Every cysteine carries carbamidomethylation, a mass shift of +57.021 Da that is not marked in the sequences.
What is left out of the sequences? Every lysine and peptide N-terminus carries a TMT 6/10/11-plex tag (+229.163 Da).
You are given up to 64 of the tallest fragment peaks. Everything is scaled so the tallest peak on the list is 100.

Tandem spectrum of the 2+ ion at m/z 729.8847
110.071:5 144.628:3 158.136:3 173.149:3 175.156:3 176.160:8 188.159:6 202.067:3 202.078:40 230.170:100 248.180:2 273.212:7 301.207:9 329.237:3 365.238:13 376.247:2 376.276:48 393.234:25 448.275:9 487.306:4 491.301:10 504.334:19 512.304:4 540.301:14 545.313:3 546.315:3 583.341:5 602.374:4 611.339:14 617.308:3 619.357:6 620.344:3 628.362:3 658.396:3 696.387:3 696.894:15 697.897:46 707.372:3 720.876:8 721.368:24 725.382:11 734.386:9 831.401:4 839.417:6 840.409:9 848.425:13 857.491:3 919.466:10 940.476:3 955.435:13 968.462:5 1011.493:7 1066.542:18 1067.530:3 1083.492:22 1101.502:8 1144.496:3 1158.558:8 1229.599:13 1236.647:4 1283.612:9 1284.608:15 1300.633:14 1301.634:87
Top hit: AFYNDDQK [almost certain, 99%]
Mods: only the fixed ones; Elemental formula: C60[13C]8H101N13[15N]2O20; Calculated monoisotopic mass: 1457.7556 Da; Mass error: -0.5 ppm; Bonds covered: 7 of 7; Measured neutral mass: 1457.755 Da; Termini: one end was not made by the enzyme
Interpreted peaks: 230.17 (intact tag); 273.21 (a1); 301.21 (b1); 376.28 (y1); 448.28 (b2); 487.31 (y2-NH3); 504.33 (y2); 583.34 (a3); 611.34 (b3); 619.36 (y3); 707.37 (b4-H2O); 720.88 (precursor-H2O^2+); 721.37 (precursor-NH3^2+); 725.38 (b4); 734.39 (y4); 831.40 (y5-NH3); 840.41 (b5); 848.43 (y5); 955.44 (b6); 1011.49 (y6); 1083.49 (b7); 1158.56 (y7)

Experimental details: Source species: Chryseobacterium sp. P567. Experimental condition: strain: WX1; material: cells; time: 24 h; medium: doxycycline degradation medium. Proteolytic enzyme: trypsin. Instrument: Orbitrap Exploris 480, HCD.